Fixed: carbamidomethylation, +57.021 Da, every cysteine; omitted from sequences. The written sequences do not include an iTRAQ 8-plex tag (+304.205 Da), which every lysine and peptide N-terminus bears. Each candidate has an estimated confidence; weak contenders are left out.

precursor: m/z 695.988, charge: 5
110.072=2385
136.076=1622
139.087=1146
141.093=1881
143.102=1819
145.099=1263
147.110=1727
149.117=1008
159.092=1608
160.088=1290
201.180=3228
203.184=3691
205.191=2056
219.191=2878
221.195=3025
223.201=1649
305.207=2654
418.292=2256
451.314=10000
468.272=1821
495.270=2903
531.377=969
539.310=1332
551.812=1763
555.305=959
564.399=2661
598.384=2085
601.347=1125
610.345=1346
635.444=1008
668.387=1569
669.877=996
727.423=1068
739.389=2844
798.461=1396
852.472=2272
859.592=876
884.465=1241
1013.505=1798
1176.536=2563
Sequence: YAAELHLVHWNSKYNSFATALK
Conf.: 0.99
Close rivals: none found
Modifications: only the fixed ones
Chemical formula: C141[13C]21H247N40[15N]3O41
Intensity explained: 44%
Measured neutral mass: 3474.904 Da
Residues the ladder does not order: W10-T19
Interpreted peaks: 451.31 -> y1; 564.40 -> y2; 635.44 -> y3; 468.27 -> b1; 539.31 -> b2; 610.35 -> b3; 739.39 -> b4; 852.47 -> b5; 495.27 -> b6^2+; 551.81 -> b7^2+; 601.35 -> b8^2+; 669.88 -> b9^2+; 110.07 -> H immonium; 136.08 -> Y immonium; 159.09 -> W immonium

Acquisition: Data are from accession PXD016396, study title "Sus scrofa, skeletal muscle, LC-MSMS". The sample derives from Sus scrofa domesticus. Conditions of this sample: run type: fraction series; strain: Duroc x Landrace x Large White crossbred; material: longissimus dorsi skeletal muscle; multiplexed diets: control (1.31% lysine), lysine deficiency (0.83% lysine), lysine rescue, pooled reference; fraction: 12. Digestion enzyme: trypsin. Peptides were fragmented with HCD and the spectra were recorded on Orbitrap Fusion.